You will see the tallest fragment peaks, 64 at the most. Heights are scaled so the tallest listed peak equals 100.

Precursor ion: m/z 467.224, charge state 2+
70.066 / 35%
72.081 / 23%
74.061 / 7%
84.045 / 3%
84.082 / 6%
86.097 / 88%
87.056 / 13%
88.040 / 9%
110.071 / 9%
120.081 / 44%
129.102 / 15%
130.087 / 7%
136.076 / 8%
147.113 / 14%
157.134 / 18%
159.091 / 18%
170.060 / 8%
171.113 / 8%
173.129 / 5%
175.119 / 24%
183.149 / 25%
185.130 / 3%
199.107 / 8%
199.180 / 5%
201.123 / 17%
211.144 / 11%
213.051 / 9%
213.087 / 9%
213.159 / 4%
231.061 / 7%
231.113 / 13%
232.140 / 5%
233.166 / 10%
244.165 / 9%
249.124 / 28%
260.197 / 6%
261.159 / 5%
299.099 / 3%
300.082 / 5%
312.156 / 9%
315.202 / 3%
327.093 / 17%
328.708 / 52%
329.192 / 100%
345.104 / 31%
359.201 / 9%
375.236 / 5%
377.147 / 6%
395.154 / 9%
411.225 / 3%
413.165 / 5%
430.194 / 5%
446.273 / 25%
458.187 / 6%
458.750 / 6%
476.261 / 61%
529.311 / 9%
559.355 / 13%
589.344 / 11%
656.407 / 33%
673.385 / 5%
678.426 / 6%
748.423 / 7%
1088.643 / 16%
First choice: (+27.99)-SDNLFPGR (confidence 60%); or S(+27.99)DNLFPGR (confidence 25%)
Neutral mass: 932.433 Da
Ion assignments for the leading candidate:
175.12: y1
232.14: y2
329.19: y3
476.26: y4
589.34: y5
231.06: b2
345.10: b3
458.19: b4
213.05: b2-H2O
327.09: b3-H2O
88.04: a1
430.19: a4
233.17: int(LF-CO)
261.16: int(LF)
70.07: imm. P
86.10: imm. L/I
87.06: imm. N
120.08: imm. F

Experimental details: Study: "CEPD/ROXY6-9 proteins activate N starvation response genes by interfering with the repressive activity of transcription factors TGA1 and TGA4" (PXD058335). The sample analysed here came from Arabidopsis thaliana. Sample details: strain: Col-0; material: root; treatment: biotin 150 µM, 1 h; extract: streptavidin pull-down of biotinylated proteins. The digest was prepared with trypsin. Spectra were acquired on Q Exactive HF. Peaks come from MaxQuant's processed lists, in which most multiply charged fragments are given as 1+.